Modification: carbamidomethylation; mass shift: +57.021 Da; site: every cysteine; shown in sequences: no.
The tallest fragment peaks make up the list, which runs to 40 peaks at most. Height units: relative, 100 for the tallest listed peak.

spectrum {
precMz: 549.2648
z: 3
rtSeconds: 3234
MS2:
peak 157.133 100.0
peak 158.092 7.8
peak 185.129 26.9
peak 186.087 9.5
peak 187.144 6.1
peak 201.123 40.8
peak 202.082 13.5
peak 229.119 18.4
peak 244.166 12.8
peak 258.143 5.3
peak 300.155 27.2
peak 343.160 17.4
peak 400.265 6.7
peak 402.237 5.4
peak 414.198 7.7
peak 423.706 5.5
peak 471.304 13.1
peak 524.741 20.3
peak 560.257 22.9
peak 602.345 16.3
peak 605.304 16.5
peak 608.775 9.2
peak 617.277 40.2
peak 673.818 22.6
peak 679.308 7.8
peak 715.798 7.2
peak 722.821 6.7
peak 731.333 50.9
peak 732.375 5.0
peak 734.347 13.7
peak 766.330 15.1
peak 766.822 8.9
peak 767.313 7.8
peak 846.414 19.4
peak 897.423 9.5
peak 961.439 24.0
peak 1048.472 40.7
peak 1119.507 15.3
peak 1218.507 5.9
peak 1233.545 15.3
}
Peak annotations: y2 at 244.166, y3 at 400.265, y4 at 471.304, y5 at 602.345, y7 at 846.414, y7^2 at 423.706, y8 at 961.439, y9 at 1048.472, y9^2 at 524.741, y10 at 1119.507, y10^2 at 560.257, y11 at 1233.545, y11^2 at 617.277, y12^2 at 673.818, y13^2 at 731.333, b2 at 185.129, b3 at 300.155, y11-17^2 at 608.775, y13-17^2 at 722.821, a2 at 157.133, NA-28 internal at 158.092, NA internal at 186.087, LD-28 internal at 201.123, LD internal at 229.119, DIN internal at 343.160, DINA internal at 414.198
ID: ALDINASDDEMARPK (99%)
Modifications: none | Mass error: -3.1 ppm | Intensity explained: 82% | Bonds covered: 11 of 14 | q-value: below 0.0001 | Stretches of unproven order: A1-L2, D9-E10, P14-K15

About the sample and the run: Taxon: Cricetulus griseus. Recorded for this sample: strain: CHO-K1 (monoclonal antibody producing); material: cells; medium: SFM-II; treatment: 37 °C (no shift). Digestion was done with trypsin. The fragmentation method was HCD, and the measurements were made on Orbitrap Eclipse.